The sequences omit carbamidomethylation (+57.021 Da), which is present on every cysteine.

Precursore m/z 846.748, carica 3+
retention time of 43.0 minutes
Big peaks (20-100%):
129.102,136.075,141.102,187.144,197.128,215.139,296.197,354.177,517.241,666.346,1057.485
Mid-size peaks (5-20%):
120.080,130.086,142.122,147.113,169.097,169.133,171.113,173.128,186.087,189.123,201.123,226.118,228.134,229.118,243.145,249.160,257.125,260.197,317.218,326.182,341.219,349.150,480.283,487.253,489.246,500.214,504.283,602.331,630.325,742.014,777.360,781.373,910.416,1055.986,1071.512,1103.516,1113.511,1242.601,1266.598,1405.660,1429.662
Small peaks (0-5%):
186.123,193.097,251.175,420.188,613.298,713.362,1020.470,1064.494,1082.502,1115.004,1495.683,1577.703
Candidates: no reliable match

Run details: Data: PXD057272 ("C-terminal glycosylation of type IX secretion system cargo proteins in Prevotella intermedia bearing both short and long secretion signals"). The biological source of the sample is Prevotella intermedia ATCC 25611 = DSM 20706. Recorded for this sample: strain: ATCC 25611; medium: brain-heart infusion and tryptic soy broth with hemin, vitamin K and cysteine; time: 24 h growth. Digestion was done with trypsin. The instrument used was Orbitrap Fusion Lumos.